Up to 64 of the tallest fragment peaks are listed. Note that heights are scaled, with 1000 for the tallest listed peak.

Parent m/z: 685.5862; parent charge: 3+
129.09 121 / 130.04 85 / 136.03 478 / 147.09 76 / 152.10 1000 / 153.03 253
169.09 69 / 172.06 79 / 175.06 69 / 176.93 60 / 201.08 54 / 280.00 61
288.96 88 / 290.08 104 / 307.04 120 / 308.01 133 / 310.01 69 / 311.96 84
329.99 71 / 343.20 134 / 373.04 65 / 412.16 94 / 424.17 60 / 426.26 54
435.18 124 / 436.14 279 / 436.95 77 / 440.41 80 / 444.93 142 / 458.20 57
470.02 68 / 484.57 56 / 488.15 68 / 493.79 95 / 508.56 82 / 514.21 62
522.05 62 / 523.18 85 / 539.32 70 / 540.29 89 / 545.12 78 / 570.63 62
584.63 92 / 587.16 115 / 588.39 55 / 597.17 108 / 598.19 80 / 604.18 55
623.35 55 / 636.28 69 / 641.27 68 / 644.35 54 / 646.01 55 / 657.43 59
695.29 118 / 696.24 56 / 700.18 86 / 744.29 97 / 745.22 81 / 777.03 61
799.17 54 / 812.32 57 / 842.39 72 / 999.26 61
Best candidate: unknown
Precursor neutral mass: 2053.737 Da

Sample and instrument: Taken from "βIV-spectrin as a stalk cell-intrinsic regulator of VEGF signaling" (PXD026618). Sample origin: Mus musculus. Recorded for this sample: material: endothelial cells; extract: phosphopeptide enrichment, TiO2. The data come from Orbitrap Fusion Lumos. Fragment m/z values are accurate only to about 0.5.